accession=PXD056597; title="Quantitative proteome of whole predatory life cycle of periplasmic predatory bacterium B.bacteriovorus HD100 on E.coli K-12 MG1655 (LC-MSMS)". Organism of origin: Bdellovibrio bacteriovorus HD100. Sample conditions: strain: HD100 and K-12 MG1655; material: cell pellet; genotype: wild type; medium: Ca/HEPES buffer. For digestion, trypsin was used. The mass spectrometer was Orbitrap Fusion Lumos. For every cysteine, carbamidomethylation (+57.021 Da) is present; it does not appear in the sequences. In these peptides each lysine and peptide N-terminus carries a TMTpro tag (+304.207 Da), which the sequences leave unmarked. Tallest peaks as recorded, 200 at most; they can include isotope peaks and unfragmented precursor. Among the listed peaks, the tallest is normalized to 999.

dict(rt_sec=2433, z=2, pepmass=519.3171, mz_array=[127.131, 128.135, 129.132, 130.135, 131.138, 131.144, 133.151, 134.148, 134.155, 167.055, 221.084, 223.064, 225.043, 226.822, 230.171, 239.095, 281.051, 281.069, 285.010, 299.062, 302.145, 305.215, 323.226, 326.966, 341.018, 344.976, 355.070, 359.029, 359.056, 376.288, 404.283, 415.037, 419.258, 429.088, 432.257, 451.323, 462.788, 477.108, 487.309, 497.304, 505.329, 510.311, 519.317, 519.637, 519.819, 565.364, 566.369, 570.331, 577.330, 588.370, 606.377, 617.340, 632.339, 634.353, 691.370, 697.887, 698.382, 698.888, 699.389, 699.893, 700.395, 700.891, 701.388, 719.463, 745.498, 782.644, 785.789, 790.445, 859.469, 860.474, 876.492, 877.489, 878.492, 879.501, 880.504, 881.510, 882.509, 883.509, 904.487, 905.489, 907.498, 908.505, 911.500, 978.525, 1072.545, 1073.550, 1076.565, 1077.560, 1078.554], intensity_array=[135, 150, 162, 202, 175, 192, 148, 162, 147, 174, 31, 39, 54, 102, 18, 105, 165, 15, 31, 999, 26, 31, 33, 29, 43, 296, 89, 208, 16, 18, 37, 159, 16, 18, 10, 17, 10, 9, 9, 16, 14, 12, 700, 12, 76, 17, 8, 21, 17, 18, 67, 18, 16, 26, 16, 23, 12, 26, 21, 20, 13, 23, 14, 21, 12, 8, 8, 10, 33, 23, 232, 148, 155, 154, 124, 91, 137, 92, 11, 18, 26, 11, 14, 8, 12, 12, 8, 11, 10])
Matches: {"VTTISGR": 0.90}
Elemental formula: C38[13C]7H81N11[15N]2O14; Calculated mass: 1036.6201 Da; Precursor mass error: -0.5 ppm; Intensity explained: 37%; Backbone bonds with an ion: 4 of 6; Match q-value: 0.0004; Neutral mass: 1036.620 Da
Peaks accounted for:
127.13 tag reporter
128.14 tag reporter
129.13 tag reporter
130.14 tag reporter
131.14 tag reporter
131.14 tag reporter
133.15 tag reporter
134.15 tag reporter
134.16 tag reporter
302.15 y(3)-17
305.22 cleaved tag
376.29 a(1)
404.28 b(1)
432.26 y(4)
505.33 b(2)
510.31 parent-18^2
519.32 parent^2
519.82 parent^2 13C
588.37 b(3)-18
606.38 b(3)
634.35 y(6)
719.46 b(4)